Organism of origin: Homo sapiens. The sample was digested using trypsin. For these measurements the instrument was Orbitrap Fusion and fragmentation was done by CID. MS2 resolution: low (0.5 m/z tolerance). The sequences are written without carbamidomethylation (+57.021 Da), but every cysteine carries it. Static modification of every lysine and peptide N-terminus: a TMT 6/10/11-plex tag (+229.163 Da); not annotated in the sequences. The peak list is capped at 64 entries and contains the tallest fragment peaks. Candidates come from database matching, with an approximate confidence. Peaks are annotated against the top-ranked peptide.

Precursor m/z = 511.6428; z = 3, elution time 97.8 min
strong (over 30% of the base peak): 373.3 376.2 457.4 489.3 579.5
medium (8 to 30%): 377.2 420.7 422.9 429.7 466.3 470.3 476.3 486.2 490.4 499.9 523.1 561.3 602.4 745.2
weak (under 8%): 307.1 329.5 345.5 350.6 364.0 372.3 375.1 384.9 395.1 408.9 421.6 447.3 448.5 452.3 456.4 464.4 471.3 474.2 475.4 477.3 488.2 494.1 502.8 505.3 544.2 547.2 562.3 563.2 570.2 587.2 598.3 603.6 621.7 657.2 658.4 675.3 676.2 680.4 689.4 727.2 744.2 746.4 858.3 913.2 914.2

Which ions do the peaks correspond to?
- 579.5: b9 2+
- 457.4: b7-H2O 2+
- 489.3: y2
- 376.2: y1
- 373.3: b5 2+
- 466.3: b7 2+
- 523.1: b8 2+
- 422.9: b6 2+
- 490.4: y2 13C
- 745.2: b5
- 377.2: y1 13C
- 602.4: y3
- 689.4: y4
- 372.3: b2
- 746.4: b5 13C
- 598.3: b4

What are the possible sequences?
#1 AAPEM[Oxidation]VSLLK: 0.99

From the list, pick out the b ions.
b2, b4, b5, b6, b7, b8 and b9.

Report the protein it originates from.
Glutaryl-CoA dehydrogenase, mitochondrial (GCDH, Q92947), residues 362 to 371.

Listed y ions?
y1, y2, y3 and y4.

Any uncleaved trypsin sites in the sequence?
Missed sites: 0.